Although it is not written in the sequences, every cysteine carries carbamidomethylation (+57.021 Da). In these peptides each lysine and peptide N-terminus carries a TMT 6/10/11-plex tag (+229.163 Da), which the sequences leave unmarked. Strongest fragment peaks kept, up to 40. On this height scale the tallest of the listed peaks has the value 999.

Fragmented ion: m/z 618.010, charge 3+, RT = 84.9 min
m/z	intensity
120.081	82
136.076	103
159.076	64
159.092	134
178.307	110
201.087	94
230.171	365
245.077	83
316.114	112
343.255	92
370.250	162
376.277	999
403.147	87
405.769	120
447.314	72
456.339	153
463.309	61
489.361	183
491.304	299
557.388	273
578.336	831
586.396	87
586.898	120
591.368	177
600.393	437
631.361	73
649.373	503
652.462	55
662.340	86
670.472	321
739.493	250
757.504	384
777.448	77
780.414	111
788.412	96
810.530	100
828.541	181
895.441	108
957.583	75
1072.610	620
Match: LITLSAEDMASDK - near certain
Calculated monoisotopic mass: 1851.0065 Da | Share of listed intensity explained: 75% | Bond coverage: 12 of 12 | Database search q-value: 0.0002
Annotation:
* 159.076 = int SA
* 201.087 = int AE
* 230.171 = whole tag
* 245.077 = int ED
* 316.114 = int AED
* 343.255 = b1
* 376.277 = y1
* 403.147 = int SAED
* 456.339 = b2
* 491.304 = y2
* 557.388 = b3
* 578.336 = y3
* 631.361 = y4-H2O
* 649.373 = y4
* 652.462 = b4-H2O
* 670.472 = b4
* 739.493 = b5-H2O
* 757.504 = b5
* 780.414 = y5
* 810.530 = b6-H2O
* 828.541 = b6
* 895.441 = y6
* 957.583 = b7
* 1072.610 = b8

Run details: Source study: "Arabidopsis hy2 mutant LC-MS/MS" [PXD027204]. Taxon: Arabidopsis thaliana. Recorded for this sample: strain: Col-4; material: seedlings; genotype: wild type; medium: half-strength Murashige and Skoog, 1% sucrose, agar; fraction: 5. Protease for the digest: trypsin. Fragment spectra were generated by HCD and measured on Orbitrap Fusion Lumos.